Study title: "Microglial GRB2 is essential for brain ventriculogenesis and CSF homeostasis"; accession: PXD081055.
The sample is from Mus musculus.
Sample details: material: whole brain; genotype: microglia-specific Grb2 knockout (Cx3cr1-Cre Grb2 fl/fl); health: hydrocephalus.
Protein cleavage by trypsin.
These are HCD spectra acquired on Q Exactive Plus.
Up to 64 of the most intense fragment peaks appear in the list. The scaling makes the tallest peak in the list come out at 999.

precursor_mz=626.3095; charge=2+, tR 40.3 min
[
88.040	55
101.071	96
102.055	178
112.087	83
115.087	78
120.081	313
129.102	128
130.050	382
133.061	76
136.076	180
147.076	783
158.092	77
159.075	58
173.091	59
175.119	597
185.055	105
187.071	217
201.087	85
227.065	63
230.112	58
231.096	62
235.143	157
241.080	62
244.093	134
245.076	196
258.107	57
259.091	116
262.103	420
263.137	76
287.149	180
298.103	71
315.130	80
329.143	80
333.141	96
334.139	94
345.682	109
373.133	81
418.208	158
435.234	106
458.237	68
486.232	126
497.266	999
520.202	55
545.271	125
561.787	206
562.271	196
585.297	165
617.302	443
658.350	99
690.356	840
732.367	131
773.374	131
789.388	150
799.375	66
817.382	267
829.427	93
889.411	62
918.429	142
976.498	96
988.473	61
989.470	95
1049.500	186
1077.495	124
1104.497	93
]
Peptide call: EEFRPSAPYR
Probability: 99%
Alternatives: none
Monoisotopic mass: 1250.6044 Da
Mass error: +0.0 ppm
Intensity explained: 49%
Bonds covered: 5 of 9
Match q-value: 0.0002
Fragment matches: 102.055 [a1] | 112.087 [R-NH3 immonium] | 120.081 [F immonium] | 136.076 [Y immonium] | 158.092 [y1-NH3] | 159.075 [internal SA] | 175.119 [y1] | 231.096 [a2] | 241.080 [b2-H2O] | 259.091 [b2] | 345.682 [y6++] | 418.208 [y3-NH3] | 435.234 [y3] | 497.266 [y8++] | 561.787 [y9++] | 617.302 [precursor-H2O++] | 690.356 [y6] | 799.375 [b7-H2O] | 817.382 [b7] | 829.427 [y7-NH3] | 976.498 [y8-NH3] | 1049.500 [a9] | 1077.495 [b9]
Apparently also in the isolation window: KQNDVFGEADQ/2 at m/z 625.79, with 147.076 [y1] | 262.103 [y2] | 333.141 [y3] | 486.232 [b4] | 585.297 [b5] | 732.367 [b6] | 789.388 [b7] | 918.429 [b8] | 989.470 [b9] | 1104.497 [b10]